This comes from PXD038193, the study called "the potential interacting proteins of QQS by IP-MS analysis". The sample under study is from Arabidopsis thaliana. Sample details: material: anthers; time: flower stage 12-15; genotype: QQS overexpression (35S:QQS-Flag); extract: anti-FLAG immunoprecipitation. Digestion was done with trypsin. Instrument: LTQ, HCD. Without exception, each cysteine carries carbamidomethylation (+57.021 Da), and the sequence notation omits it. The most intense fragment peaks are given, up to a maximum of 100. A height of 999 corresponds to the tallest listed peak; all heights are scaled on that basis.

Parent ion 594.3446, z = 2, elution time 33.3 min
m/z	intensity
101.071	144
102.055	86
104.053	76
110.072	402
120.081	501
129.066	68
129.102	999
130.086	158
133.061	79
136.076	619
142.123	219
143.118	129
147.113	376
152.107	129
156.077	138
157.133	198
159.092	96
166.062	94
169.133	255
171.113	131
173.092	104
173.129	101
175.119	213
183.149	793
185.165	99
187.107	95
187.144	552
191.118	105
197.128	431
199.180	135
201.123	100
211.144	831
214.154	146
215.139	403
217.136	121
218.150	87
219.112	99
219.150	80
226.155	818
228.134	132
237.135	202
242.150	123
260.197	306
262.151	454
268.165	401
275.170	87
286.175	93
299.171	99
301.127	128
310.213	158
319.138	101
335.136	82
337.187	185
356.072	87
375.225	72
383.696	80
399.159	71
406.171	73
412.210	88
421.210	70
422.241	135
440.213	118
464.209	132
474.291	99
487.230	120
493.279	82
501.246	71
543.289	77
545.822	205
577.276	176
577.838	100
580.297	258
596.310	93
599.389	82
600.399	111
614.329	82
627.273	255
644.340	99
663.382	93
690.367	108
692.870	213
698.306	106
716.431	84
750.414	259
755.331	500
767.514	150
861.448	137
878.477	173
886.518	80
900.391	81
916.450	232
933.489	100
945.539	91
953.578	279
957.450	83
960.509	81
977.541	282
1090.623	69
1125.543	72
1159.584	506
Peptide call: PLVQSGLAFGAK
ID confidence: probable, 90%
Chemical formula: C55H90N14O15; Precursor error: +3.1 ppm; Explained intensity: 30%; Cleavages seen: 10 of 11
Peak labels: {"101.071": "imm Q", "120.081": "imm F", "129.102": "y1-H2O", "130.086": "y1-NH3", "147.113": "y1", "183.149": "a2", "201.123": "y2-NH3", "211.144": "b2", "218.150": "y2", "242.150": "internal GLA", "275.170": "y3", "310.213": "b3", "422.241": "y4", "493.279": "y5", "545.822": "y11++", "663.382": "y7", "750.414": "y8", "861.448": "y9-NH3", "878.477": "y9", "960.509": "y10-NH3", "977.541": "y10", "1090.623": "y11"}